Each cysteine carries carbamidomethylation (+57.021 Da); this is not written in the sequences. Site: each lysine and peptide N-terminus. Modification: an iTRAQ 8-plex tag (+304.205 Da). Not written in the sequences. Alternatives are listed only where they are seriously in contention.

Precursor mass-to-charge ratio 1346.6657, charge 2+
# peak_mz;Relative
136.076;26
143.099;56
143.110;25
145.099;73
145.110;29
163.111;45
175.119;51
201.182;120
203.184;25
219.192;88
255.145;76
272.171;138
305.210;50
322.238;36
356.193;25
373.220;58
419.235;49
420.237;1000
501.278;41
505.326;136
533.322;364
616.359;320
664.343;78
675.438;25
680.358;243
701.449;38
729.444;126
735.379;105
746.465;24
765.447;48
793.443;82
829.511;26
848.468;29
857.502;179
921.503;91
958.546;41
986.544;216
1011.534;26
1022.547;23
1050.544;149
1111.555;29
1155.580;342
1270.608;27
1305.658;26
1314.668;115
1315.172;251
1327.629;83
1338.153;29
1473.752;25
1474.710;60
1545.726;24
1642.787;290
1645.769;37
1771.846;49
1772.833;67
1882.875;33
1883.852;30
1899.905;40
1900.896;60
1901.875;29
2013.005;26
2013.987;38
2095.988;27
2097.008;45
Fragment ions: y1 = 175.12, y2 = 272.17, y3 = 373.22, y4 = 501.28, y5 = 664.34, y6 = 735.38, y7 = 848.47, y8 = 1011.53, y10 = 1155.58, y11 = 1270.61, y12 = 1327.63, y13 = 1474.71, y14 = 1545.73, y15 = 1642.79, y16 = 1771.85, y17 = 1899.91, b1 = 420.24, b2 = 533.32, b3 = 680.36, b4 = 793.44, b5 = 921.50, b6 = 1050.54, y2-NH3 = 255.15, y3-NH3 = 356.19, y17-NH3 = 1882.88, b3-CH4SO = 616.36, b4-CH4SO = 729.44, b5-CH4SO = 857.50, b6-CH4SO = 986.54, b11-CH4SO = 1473.75, a2 = 505.33, a4 = 765.45, a6 = 1022.55, precursor-CH4SO^2+ = 1314.67, precursor-NH3^2+ = 1338.15, immonium Y = 136.08, precursor-CH4SO^2+ isotope = 1315.17, y17 isotope = 1900.90
Likeliest peptide: DIM[+15.9949]IQEPAFGDGSYIAYQTPR
Confidence: very strong, 99%
Calculated monoisotopic mass: 2691.3157 Da
Precursor error: +0.4 ppm
Intensity explained: 82%
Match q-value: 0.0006
Protein: Putative basement membrane-specific heparan sulfate proteoglycan core protein isoform X11 (C7M84_005268, A0A3R7SUV3)
Position in protein: 2003-2023
Protein's organism: Penaeus vannamei
Order not fixed by the main ion series: G12-S13

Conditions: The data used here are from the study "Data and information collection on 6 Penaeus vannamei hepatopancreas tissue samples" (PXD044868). The origin of the sample is Penaeus vannamei. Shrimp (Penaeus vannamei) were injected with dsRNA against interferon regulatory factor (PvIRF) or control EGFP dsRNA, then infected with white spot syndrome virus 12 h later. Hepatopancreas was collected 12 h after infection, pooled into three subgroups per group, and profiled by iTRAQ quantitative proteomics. Sample conditions: material: hepatopancreas; treatment: white spot syndrome virus infection; time: 12 h post infection. The proteins underwent trypsin digestion. Acquired on Q Exactive HF.